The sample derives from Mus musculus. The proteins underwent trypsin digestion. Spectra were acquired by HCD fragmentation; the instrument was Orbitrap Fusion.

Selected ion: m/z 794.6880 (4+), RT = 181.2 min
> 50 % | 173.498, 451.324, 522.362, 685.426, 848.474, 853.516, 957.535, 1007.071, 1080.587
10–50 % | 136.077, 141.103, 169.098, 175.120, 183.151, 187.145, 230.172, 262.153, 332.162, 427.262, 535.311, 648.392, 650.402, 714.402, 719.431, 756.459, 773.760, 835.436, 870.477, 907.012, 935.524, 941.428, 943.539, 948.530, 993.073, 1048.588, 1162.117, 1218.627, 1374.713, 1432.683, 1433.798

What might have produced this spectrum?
{"[TMTpro]-TELAEPIAIRPTSETVM[Oxidation]YPAYAK[TMTpro]": "confident, 99%"}

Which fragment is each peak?
451.32 → y1+
522.36 → y2+
685.43 → y3+
756.46 → y4+
853.52 → y5+
427.26 → y5++
535.31 → b2+
648.39 → b3+
719.43 → b4+
848.47 → b5+
907.01 → b14++
957.54 → b15++
1007.07 → b16++
1080.59 → b17++
1162.12 → b18++
948.53 → b15-H2O++
141.10 → internal PA-CO
169.10 → internal PA
332.16 → internal YPA
136.08 → imm(Y)

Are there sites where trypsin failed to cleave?
It has none.

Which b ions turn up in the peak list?
b2, b3, b4, b5, b14, b15, b16, b17 and b18.